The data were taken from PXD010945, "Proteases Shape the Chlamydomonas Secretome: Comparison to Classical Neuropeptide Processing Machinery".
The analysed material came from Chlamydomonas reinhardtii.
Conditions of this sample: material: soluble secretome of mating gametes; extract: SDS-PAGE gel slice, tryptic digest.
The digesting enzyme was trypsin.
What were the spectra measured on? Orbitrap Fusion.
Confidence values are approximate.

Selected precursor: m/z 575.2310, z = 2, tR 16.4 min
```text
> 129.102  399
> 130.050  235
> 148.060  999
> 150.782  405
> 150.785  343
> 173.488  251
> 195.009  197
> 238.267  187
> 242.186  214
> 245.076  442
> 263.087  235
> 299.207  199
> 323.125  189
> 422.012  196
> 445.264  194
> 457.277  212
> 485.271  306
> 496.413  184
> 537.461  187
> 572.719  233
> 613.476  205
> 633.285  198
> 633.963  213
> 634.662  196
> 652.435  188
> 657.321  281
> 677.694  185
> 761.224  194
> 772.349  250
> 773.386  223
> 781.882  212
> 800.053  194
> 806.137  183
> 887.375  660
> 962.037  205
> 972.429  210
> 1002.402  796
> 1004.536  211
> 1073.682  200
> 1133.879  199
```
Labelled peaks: 148.060 -> y1+ +E; 263.087 -> y2+ +D; 242.186 -> b2+ +KL; 299.207 -> b3+ +G; 485.271 -> b5+ +GE; 657.321 -> b7+ +GD; 772.349 -> b8+ +D; 887.375 -> b9+ +D; 1002.402 -> b10+ +D; 130.050 -> y1-H2O+; 245.076 -> y2-H2O+; 457.277 -> a5+
Potential peptides: {"KLGGEGDDDDE": "very strong, 99%"}
Modified residues: none | Precursor error: +0.4 ppm | Bond coverage: 7 of 10 | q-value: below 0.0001 | Measured neutral mass: 1148.447 Da | Residues the ladder does not order: K1-L2, G4-E5, G6-D7